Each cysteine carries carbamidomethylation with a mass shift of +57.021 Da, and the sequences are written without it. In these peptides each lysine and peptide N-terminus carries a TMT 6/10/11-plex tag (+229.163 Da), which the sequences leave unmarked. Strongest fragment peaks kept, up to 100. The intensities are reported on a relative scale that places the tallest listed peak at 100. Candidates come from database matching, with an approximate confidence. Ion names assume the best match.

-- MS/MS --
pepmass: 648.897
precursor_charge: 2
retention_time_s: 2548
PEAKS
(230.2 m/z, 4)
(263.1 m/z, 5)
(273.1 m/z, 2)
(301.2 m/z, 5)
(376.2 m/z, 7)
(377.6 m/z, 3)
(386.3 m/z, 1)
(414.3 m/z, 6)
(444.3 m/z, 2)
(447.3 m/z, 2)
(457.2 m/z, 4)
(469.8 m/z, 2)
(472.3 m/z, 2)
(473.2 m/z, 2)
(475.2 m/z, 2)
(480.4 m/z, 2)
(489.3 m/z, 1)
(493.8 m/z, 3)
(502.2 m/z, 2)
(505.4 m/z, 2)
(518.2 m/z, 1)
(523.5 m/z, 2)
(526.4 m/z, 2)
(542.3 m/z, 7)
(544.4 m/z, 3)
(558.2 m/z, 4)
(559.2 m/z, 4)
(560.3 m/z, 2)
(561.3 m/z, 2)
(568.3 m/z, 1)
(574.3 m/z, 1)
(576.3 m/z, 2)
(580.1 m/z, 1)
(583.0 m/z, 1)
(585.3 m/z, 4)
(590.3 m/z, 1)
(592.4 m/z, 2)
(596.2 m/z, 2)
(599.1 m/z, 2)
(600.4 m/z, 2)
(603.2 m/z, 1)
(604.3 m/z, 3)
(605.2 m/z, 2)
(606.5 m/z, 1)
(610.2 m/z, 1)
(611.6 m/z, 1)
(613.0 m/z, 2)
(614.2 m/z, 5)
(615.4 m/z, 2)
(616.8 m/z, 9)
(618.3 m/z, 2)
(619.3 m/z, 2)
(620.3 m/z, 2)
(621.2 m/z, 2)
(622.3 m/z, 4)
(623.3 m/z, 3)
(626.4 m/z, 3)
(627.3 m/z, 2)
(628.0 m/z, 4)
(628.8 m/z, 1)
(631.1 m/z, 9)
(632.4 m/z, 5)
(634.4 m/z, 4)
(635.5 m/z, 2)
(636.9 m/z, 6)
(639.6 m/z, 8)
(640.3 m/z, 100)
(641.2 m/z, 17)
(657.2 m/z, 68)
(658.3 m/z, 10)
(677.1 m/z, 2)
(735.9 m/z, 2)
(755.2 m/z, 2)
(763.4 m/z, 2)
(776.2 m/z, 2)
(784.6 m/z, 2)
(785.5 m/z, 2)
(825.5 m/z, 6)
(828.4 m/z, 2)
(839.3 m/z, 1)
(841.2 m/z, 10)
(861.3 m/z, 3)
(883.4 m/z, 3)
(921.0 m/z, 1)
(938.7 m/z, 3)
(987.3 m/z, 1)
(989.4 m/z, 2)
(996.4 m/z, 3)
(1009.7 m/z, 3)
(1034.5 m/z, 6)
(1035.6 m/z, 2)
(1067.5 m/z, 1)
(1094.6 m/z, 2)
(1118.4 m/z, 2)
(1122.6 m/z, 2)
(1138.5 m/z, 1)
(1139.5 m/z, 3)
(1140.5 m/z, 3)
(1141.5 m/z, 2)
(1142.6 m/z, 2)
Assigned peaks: 883.4 -> y8 | 996.4 -> y9 | 301.2 -> b1 | 414.3 -> b2 | 542.3 -> b3 | 657.2 -> b4 | 825.5 -> b6 | 938.7 -> b7 | 1009.7 -> b8 | 1122.6 -> b9 | 273.1 -> a1 | 658.3 -> b4 isotope
Sequences that fit: {"ALQDPALALR": "99%"}
Matched intensity: 25%
Bonds covered: 8 of 9
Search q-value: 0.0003
Organism: Homo sapiens
Order taken from the database: P5-A6

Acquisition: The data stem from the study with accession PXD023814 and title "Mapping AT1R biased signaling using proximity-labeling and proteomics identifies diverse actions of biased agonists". Origin (species): Homo sapiens. Sample conditions: material: cells (streptavidin-enriched proximity-labeled proteins); genotype: doxycycline-inducible AT1R-APEX overexpression; extract: biotin-streptavidin enrichment; method: TMT multiplexed labeling, Orbitrap. Digestion: trypsin. Tandem mass spectra were obtained by CID. Fragment masses are of low resolution, good to about 0.5 m/z.